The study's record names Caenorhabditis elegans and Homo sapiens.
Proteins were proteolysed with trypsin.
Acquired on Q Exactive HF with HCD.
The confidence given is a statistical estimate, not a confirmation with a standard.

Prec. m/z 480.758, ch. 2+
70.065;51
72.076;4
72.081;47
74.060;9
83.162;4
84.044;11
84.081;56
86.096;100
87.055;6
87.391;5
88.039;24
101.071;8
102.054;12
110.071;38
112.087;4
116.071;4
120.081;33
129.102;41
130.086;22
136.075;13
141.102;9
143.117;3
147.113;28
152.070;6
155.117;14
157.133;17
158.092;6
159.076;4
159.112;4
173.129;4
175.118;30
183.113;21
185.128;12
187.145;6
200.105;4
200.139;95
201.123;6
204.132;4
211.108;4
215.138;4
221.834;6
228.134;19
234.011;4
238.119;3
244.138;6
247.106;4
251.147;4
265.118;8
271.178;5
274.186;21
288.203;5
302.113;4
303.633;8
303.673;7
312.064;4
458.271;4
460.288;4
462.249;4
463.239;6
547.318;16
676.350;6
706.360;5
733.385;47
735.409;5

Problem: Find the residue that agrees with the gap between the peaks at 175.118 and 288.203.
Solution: With a residue mass of 113.084, leucine or isoleucine (L/I) matches the gap of 113.085.

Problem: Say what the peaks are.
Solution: 175.118 [y1], 288.203 [y2], 460.288 [y4], 547.318 [y5], 676.350 [y6], 733.385 [y7], 228.134 [b2], 158.092 [y1-NH3], 271.178 [y2-NH3], 211.108 [b2-NH3], 87.055 [a1], 200.139 [a2], 74.060 [immonium T], 84.044 [immonium E-H2O], 86.096 [immonium L/I], 102.054 [immonium E], 112.087 [immonium R-NH3]

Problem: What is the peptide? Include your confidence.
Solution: NLGESATLR
Reliability: 0.99
Alternative assignments: n/a

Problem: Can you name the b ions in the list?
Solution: b2.

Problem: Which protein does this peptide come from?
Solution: Zinc finger HIT domain-containing protein 3 (ZNHIT3, Q15649, Homo sapiens), residues 94 to 102.